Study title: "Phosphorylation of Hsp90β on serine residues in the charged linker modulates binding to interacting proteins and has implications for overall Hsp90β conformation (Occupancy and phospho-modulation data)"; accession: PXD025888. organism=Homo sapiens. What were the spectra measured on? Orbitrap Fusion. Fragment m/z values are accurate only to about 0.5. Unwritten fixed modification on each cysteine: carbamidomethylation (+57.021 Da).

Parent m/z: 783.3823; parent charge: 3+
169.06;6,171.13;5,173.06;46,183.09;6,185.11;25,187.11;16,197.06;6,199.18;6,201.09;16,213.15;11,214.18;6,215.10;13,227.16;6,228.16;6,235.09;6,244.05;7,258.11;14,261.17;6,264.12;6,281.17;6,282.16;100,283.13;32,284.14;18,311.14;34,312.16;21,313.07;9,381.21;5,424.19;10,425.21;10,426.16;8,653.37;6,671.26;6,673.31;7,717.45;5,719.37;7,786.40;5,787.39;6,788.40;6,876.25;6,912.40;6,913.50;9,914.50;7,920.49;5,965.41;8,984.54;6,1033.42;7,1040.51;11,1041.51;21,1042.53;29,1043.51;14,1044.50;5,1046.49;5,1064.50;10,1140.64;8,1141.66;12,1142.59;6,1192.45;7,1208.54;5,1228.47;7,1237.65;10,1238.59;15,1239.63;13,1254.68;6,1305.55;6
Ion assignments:
y1 +R[Label:13C(6)15N(4)] 185.11
y2 +P 282.16
y3²⁺ +D 199.18
y6 +GEK[Label:13C(6)15N(2)] 719.37
y8 +MD 965.41
y9 +V 1064.50
y10 +Q 1192.45
y11 +I 1305.55
y11²⁺ 653.37
b2 +SL 201.09
b3 +G 258.11
y2-H2O 264.12
b2-H2O 183.09
b4-H2O 311.14
a2 173.06
Interpretation: SLGADFTFGFIQVMDGEK[Label:13C(6)15N(2)]DPR[Label:13C(6)15N(4)] [0.99]
Formula: C92[13C]12H156N20[15N]6O33S
Monoisotopic mass: 2347.1274 Da
Share of listed intensity explained: 39%
Backbone bonds with an ion: 10 of 20
Species: Homo sapiens
Residues the ladder does not order: S1-L2, A4-F10, M14-D15, G16-K18